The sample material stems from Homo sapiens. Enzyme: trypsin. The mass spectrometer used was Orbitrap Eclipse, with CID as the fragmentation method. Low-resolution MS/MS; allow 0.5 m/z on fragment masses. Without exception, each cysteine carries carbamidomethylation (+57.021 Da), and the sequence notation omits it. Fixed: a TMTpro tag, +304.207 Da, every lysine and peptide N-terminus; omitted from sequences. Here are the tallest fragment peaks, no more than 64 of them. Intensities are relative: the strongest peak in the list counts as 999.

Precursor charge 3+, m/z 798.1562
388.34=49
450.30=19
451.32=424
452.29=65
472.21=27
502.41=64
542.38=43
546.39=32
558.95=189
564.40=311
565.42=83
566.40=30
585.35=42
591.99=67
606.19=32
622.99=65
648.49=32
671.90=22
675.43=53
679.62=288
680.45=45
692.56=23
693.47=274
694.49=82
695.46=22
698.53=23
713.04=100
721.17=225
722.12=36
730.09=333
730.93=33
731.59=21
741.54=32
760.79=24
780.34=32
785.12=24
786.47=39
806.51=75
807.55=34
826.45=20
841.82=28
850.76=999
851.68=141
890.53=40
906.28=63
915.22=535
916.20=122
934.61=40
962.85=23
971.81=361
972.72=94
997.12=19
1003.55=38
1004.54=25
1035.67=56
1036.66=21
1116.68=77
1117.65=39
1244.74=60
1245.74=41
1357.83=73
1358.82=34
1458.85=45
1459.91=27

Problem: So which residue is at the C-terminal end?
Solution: Lysine (K).

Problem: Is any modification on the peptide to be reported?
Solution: None.

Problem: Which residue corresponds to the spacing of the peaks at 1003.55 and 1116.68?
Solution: A residue mass of 113.08, that of leucine or isoleucine (L/I), matches the observed gap of 113.13.

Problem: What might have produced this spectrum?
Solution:
  LIETELLQLTQLELK - 99%

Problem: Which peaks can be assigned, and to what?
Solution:
y1	451.32
y2	564.40
y3	693.47
y4	806.51
y5	934.61
y6	1035.67
b5	890.53
b6	1003.55
b7	1116.68
b7++	558.95
b8	1244.74
b8++	622.99
b9	1357.83
b9++	679.62
b10	1458.85
b10++	730.09
b12++	850.76
b13++	915.22
b14++	971.81
y2-H2O	546.39
y3-H2O	675.43
b10-H2O++	721.17
y1 13C	452.29
y2 13C	565.42
y3 13C	694.49
b6 13C	1004.54
y6 13C	1036.66
b7 13C	1117.65
b8 13C	1245.74
b9 13C	1358.82
b10 13C	1459.91

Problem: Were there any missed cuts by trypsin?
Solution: No.

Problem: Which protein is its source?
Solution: E3 ubiquitin-protein ligase LRSAM1 (LRSAM1, Q6UWE0), residues 477 to 491.

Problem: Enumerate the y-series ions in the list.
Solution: y1, y2, y3, y4, y5 and y6.